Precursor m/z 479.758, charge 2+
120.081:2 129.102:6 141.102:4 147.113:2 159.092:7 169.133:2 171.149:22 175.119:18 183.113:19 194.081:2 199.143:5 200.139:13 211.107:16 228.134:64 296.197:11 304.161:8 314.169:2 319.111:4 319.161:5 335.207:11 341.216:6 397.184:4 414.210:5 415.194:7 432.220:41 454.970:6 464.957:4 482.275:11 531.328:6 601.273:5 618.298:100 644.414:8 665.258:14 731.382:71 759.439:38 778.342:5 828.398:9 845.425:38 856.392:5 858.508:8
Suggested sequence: LNIWQER - 98%
Calculated mass: 957.5032 Da; Organism: Homo sapiens; Observed mass: 957.501 Da
Annotated peaks: 159.092 immonium W | 175.119 y1 | 200.139 a2 | 211.107 b2-17 | 228.134 b2 | 304.161 y2 | 341.216 b3 | 414.210 y3-18 | 415.194 y3-17 | 432.220 y3 | 601.273 y4-17 | 618.298 y4 | 731.382 y5 | 828.398 y6-17 | 845.425 y6

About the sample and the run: The sample was prepared from Homo sapiens. MS2 fragmentation method: HCD.